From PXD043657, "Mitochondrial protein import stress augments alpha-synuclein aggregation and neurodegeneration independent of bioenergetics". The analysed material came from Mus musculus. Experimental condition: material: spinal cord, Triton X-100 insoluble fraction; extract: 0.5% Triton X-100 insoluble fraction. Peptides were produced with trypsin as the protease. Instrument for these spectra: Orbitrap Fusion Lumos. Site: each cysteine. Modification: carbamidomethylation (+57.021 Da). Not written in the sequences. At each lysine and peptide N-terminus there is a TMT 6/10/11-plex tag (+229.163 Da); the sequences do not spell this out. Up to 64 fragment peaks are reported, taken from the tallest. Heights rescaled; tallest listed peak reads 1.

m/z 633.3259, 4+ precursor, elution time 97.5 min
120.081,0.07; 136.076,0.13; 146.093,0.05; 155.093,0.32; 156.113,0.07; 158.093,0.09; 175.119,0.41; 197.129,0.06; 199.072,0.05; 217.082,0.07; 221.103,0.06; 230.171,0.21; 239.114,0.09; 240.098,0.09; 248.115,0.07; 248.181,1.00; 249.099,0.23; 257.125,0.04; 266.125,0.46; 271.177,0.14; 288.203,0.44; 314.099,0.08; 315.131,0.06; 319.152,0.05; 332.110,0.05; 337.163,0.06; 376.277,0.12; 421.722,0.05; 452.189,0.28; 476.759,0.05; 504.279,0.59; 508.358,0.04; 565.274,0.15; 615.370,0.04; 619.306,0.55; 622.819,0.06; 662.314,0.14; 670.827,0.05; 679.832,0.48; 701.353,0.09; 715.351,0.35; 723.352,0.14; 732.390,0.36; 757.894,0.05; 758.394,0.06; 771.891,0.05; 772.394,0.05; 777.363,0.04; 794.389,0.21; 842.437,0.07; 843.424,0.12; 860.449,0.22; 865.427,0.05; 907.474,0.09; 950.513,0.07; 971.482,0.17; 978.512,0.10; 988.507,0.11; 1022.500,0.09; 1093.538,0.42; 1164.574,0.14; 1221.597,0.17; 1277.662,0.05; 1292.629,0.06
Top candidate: HQADIASYQDAIQQLDSELR (99%)
Modified residues: only the fixed ones | Formula: C105[13C]4H173N30[15N]O38 | Calculated monoisotopic mass: 2529.2662 Da | Mass error: +3.3 ppm | Matched intensity: 49% | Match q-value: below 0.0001 | Species: Mus musculus
Ions assigned:
| m/z | ion |
|---|---|
| 136.08 | imm Y |
| 158.09 | y1-NH3 |
| 175.12 | y1 |
| 199.07 | int SE-H2O |
| 217.08 | int SE |
| 230.17 | whole tag |
| 257.13 | int QQ |
| 271.18 | y2-NH3 |
| 288.20 | y2 |
| 314.10 | int DSE-H2O |
| 315.13 | int QAD |
| 332.11 | int DSE |
| 421.72 | y7-H2O(2+) |
| 476.76 | b7(2+) |
| 504.28 | y4 |
| 619.31 | y5 |
| 670.83 | b10-H2O(2+) |
| 679.83 | b10(2+) |
| 715.35 | b11(2+) |
| 732.39 | y6 |
| 771.89 | b12(2+) |
| 772.39 | b12(2+) 13C |
| 842.44 | y7-H2O |
| 843.42 | y7-NH3 |
| 860.45 | y7 |
| 971.48 | y8-NH3 |
| 988.51 | y8 |